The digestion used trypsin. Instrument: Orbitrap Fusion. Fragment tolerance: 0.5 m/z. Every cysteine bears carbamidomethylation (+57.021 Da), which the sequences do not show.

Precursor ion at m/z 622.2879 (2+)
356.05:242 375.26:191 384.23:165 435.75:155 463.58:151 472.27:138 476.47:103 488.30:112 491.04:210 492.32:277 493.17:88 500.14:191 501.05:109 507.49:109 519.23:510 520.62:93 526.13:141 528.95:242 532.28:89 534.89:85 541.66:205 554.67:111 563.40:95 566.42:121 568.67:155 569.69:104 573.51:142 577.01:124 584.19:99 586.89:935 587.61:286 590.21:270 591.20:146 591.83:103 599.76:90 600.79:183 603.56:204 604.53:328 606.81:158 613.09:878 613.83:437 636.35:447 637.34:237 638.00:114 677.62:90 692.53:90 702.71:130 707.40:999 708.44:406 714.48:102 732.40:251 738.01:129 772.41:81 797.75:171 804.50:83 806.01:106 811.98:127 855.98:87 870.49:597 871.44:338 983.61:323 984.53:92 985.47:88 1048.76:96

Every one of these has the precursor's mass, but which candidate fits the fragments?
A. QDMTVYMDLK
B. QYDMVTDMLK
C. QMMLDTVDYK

A (QDMTVYMDLK).

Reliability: 0.90
Fragment assignments: y3 or b3 375.26; parent-H2O++ 613.09